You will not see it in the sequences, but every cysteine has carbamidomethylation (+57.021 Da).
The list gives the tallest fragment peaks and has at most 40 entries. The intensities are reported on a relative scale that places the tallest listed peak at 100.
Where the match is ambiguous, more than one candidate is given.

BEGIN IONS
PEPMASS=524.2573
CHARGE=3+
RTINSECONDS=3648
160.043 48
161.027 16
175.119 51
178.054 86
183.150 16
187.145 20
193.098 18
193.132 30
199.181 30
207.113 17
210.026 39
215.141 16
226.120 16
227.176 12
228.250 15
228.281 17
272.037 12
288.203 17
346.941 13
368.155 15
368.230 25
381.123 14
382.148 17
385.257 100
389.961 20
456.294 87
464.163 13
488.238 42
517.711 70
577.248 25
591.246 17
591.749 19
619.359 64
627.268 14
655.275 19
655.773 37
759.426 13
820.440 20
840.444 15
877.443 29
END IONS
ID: CGYTLVFNKPEDK, 0.90
Elemental formula: C70H107N17O22S; Mass error: +0.2 ppm; Matched intensity: 11%; Bonds covered: 3 of 12; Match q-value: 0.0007; Source protein: Ubiquitin-ribosomal protein eS31 fusion protein (LOC112464193, A0A6J1QW10); Residues the ladder does not order: C1-Y3, T4-V6, F7-K9, P10-K13
Peak identities: 488.238 (y4) | 877.443 (y7) | 577.248 (b5-H2O) | 381.123 (b3) | 464.163 (b4-H2O)

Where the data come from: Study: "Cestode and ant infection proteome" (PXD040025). Organism: Temnothorax nylanderi. Enzyme: trypsin. Acquisition: HCD on Q Exactive HF.